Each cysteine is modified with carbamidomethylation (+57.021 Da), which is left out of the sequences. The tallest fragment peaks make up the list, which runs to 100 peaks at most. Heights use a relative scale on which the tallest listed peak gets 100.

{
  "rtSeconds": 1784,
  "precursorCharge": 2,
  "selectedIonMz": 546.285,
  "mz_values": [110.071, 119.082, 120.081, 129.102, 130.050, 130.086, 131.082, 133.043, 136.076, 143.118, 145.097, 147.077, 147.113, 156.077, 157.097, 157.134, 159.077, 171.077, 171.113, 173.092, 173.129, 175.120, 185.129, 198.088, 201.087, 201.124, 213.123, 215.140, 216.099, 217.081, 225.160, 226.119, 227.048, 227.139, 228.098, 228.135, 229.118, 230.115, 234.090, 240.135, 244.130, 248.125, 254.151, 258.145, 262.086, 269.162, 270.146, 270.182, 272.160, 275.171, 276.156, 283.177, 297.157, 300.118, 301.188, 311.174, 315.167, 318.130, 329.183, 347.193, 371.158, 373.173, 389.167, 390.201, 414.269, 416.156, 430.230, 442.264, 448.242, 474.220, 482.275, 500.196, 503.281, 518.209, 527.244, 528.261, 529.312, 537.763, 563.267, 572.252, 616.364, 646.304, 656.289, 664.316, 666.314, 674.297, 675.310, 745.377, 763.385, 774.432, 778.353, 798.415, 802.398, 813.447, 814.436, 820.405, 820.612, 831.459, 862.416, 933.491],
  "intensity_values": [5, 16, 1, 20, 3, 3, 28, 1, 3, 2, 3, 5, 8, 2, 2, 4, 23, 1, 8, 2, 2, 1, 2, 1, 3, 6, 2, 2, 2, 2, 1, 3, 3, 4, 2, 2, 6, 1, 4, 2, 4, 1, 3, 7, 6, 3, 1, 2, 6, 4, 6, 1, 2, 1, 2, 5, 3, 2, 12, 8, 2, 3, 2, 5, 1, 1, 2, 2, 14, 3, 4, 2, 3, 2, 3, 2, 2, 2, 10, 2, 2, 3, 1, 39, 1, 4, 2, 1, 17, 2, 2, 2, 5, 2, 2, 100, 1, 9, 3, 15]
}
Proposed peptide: SAIGVTDTAEK
Confidence: secure
Cleavages seen: 9 of 10 | Taxon: Danio rerio | Observed mass: 1090.555 Da | Cleavage: one end was not made by the enzyme | Order not shown by the fragments: S1-A2
Fragment assignments: y1-H2O (129.102), y1-NH3 (130.086), a2 (131.082), int. IG-CO (143.118), int. TA-CO (145.097), y1 (147.113), int. GV (157.097), int. AI-CO (157.134), b2 (159.077), int. IG (171.113), int. TA (173.092), int. VT-CO (173.129), int. AI (185.129), int. AE (201.087), int. VT (201.124), int. TD (217.081), b3-H2O (254.151), y2-H2O (258.145), int. IGV (270.182), b3 (272.160), y2 (276.156), int. TDT-H2O (300.118), a4 (301.188), b4-H2O (311.174), int. TDT (318.130), b4 (329.183), y3 (347.193), int. GVTD (373.173), int. TDTA (389.167), y4-H2O (430.230), y4 (448.242), y5 (563.267), y6-H2O (646.304), y6 (664.316), b8 (745.377), y7 (763.385), y8-H2O (802.398), y8 (820.405), y9 (933.491)

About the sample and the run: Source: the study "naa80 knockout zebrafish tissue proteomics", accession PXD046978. Material from Danio rerio was analysed. Experimental condition: material: gut; genotype: wild type. The digesting enzyme was trypsin. Recorded with HCD fragmentation (instrument: Orbitrap Exploris 480).